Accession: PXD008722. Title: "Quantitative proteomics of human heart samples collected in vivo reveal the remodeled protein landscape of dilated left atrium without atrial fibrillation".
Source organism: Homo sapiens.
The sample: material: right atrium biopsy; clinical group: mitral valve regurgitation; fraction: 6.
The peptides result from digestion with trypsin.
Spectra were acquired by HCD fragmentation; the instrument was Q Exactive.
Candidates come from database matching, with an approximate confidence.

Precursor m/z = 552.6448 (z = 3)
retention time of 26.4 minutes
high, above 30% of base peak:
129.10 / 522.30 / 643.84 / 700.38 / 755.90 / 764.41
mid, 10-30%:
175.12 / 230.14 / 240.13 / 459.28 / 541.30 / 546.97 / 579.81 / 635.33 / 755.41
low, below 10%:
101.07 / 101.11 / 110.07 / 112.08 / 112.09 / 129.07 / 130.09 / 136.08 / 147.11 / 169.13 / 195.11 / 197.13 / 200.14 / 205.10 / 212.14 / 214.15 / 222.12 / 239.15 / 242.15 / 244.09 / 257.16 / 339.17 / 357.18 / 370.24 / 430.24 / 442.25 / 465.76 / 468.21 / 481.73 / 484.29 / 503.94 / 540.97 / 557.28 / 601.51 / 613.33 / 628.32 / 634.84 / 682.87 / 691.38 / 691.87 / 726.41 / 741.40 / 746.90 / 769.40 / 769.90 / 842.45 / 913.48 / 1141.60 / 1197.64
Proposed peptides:
- KQLQDIATLADQRR, very strong, 99%
Modified residues: none
Mass error: +0.7 ppm
Matched intensity: 76%
Bonds covered: 9 of 13
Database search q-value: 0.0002
Organism: Homo sapiens
Neutral mass: 1654.913 Da
Order not shown by the fragments: T8-D11, Q12-R13
Peak annotations:
  700.38 y12++
  764.41 y13++
  755.90 y13-NH3++
  522.30 y9++
  643.84 y11++
  230.14 y3++
  546.97 precursor-NH3+++
  579.81 y10++
  459.28 y3
  175.12 y1
  755.41 y13-H2O++
  240.13 b2-NH3
  635.33 y11-NH3++
  239.15 b2-H2O
  628.32 y5-NH3
  913.48 y8-NH3
  101.07 imm. Q
  465.76 y8++
  842.45 y7-NH3
  257.16 b2
  357.18 int(LQD)
  242.15 int(QL)
  741.40 b13++
  613.33 b5
  101.11 a1
  634.84 y11-H2O++
  442.25 y3-NH3
  557.28 y4-NH3
  214.15 int(QL-CO)
  691.87 y12-NH3++
  691.38 y12-H2O++
  1141.60 y10-NH3
  370.24 b3
  430.24 y7++
  244.09 int(QD)
  112.09 imm. R-NH3
  1197.64 b11
  726.41 b6